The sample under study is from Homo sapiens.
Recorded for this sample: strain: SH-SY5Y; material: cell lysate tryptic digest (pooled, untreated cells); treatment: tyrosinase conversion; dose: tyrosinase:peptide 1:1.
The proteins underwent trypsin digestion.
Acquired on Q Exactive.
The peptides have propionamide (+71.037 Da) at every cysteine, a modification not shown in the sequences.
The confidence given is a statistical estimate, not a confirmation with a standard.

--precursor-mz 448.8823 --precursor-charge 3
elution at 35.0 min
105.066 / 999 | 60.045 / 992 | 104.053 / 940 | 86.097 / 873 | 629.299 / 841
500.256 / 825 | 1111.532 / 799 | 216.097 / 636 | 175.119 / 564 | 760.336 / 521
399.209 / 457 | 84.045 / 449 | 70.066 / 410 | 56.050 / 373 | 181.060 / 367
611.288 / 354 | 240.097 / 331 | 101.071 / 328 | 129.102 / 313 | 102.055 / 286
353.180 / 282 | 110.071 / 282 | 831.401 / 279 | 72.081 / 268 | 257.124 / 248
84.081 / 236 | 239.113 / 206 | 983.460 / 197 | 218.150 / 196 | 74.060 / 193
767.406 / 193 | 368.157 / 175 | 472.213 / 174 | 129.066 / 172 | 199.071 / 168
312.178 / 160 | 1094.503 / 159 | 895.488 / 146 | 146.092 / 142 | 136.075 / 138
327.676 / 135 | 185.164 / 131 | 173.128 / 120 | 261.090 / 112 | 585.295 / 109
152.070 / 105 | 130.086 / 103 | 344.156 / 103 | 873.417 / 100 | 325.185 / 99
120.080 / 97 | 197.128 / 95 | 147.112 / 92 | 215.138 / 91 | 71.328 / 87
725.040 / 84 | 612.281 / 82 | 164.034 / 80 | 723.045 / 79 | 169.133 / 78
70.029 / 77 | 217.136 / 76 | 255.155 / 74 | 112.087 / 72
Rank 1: SQQQLMETSHR
Probability correct: 0.99
Mods: none
Mass error: -0.1 ppm
Cleavages seen: 9 of 10
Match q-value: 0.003
Neutral mass: 1343.625 Da
Specificity: one end was not made by the enzyme
Interpreted peaks:
105.066 / 999 "unknown" | 60.045 / 992 "a1" | 104.053 / 940 "M immonium" | 86.097 / 873 "L/I immonium" | 629.299 / 841 "y5"
500.256 / 825 "y4" | 1111.532 / 799 "y9-H2O" | 216.097 / 636 "b2" | 175.119 / 564 "y1" | 760.336 / 521 "y6"
399.209 / 457 "y3" | 84.045 / 449 "E-H2O immonium" | 70.066 / 410 "unknown" | 56.050 / 373 "unknown" | 181.060 / 367 "unknown"
611.288 / 354 "y5-H2O" | 240.097 / 331 "unknown" | 101.071 / 328 "Q immonium" | 129.102 / 313 "unknown" | 102.055 / 286 "E immonium"
353.180 / 282 "unknown" | 110.071 / 282 "H immonium" | 831.401 / 279 "unknown" | 72.081 / 268 "unknown" | 257.124 / 248 "internal QQ"
84.081 / 236 "unknown" | 239.113 / 206 "unknown" | 983.460 / 197 "unknown" | 218.150 / 196 "unknown" | 74.060 / 193 "T immonium"
767.406 / 193 "unknown" | 368.157 / 175 "unknown" | 472.213 / 174 "b4" | 129.066 / 172 "unknown" | 199.071 / 168 "b2-NH3"
312.178 / 160 "y2" | 1094.503 / 159 "unknown" | 895.488 / 146 "unknown" | 146.092 / 142 "unknown" | 136.075 / 138 "unknown"
327.676 / 135 "unknown" | 185.164 / 131 "unknown" | 173.128 / 120 "unknown" | 261.090 / 112 "internal ME" | 585.295 / 109 "b5"
152.070 / 105 "unknown" | 130.086 / 103 "unknown" | 344.156 / 103 "b3" | 873.417 / 100 "y7" | 325.185 / 99 "unknown"
120.080 / 97 "unknown" | 197.128 / 95 "unknown" | 147.112 / 92 "unknown" | 215.138 / 91 "unknown" | 71.328 / 87 "unknown"
725.040 / 84 "unknown" | 612.281 / 82 "unknown" | 164.034 / 80 "unknown" | 723.045 / 79 "unknown" | 169.133 / 78 "unknown"
70.029 / 77 "unknown" | 217.136 / 76 "unknown" | 255.155 / 74 "unknown" | 112.087 / 72 "R-NH3 immonium"